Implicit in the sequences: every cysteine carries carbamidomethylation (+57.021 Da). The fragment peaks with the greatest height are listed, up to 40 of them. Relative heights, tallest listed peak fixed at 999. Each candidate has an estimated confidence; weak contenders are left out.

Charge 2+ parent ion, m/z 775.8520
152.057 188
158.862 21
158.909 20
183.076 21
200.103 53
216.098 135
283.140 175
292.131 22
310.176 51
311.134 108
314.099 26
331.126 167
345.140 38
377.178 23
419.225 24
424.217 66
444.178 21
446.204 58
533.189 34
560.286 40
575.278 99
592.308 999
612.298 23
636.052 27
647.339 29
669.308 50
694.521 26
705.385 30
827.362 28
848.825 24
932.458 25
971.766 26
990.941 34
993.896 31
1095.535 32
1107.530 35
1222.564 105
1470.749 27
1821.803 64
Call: [Acetyl]-ASQDSDEALPANYK
Assignment confidence: 90%
Mods: acetylation on the N-terminus; Molecular formula: C65H99N17O27; Calculated monoisotopic mass: 1549.6896 Da; Error: -0.1 ppm; Protein match: Structural maintenance of chromosomes protein 5 (smc-5, Q18237); Protein positions: 2-15; Protein's organism: Caenorhabditis elegans; Measured neutral mass: 1549.689 Da; Stretches of unproven order: A1-Q3, S5-A8, P10-A11, Y13-K14
Peak labels: y2+ = 310.176; y3+ = 424.217; y5+ = 592.308; y6+ = 705.385; y10+ = 1107.530; y11+ = 1222.564; b4+ = 444.178; y5-NH3+ = 575.278; b2-H2O+ = 183.076; b3-H2O+ = 311.134; internal-SQ = 216.098; internal-PAN = 283.140; internal-SQD = 331.126; internal-PANY = 446.204

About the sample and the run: Sample species: Caenorhabditis elegans. Sample conditions: material: whole worm lysate, RNA bait pulldown; time: gravid adult; medium: NGM plates with E. coli HB101. The digest was prepared with trypsin. Measured on Q Exactive. Multiply charged fragments may be listed at their singly charged m/z, since the data were charge-deconvoluted.